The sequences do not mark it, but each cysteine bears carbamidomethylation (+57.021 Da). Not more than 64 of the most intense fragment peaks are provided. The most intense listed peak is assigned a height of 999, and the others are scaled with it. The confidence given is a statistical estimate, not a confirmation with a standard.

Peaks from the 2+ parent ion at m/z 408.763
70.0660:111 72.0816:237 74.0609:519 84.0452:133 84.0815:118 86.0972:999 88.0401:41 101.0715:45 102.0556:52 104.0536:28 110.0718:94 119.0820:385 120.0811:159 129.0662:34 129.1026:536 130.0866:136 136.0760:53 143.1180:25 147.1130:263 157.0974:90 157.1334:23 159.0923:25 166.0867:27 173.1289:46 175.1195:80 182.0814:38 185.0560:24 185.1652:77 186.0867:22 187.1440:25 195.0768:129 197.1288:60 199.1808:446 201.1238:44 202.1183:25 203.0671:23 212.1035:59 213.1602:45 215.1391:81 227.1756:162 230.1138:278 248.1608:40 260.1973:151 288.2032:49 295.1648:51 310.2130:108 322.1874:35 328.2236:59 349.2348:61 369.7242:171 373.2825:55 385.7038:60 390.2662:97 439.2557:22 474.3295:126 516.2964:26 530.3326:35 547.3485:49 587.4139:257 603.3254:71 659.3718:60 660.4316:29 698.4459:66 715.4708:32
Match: TQITLLK (high, 99%)
Modified residues: none
Bonds covered: 6 of 6
Protein: Exoribonuclease 2 (rnb, Q7N4F5)
Location: 338-344
Organism: Photorhabdus laumondii
Labelled peaks:
74.0609 a1
84.0452 immonium Q-NH3
84.0815 immonium K-NH3
86.0972 immonium L/I
101.0715 immonium Q
129.1026 y1-H2O
130.0866 y1-NH3
147.1130 y1
187.1440 int(IT-CO)
197.1288 int(IT-H2O)
199.1808 int(LL-CO)
202.1183 a2
212.1035 b2-H2O
215.1391 int(IT)
227.1756 int(LL)
230.1138 b2
260.1973 y2
310.2130 int(ITL-H2O)
328.2236 int(ITL)
349.2348 y6-H2O++
373.2825 y3
474.3295 y4
587.4139 y5
698.4459 y6-NH3
715.4708 y6

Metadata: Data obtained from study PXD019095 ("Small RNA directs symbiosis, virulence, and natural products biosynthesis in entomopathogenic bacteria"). The sample is from Photorhabdus laumondii. Cleaved with trypsin. Spectra from Q Exactive.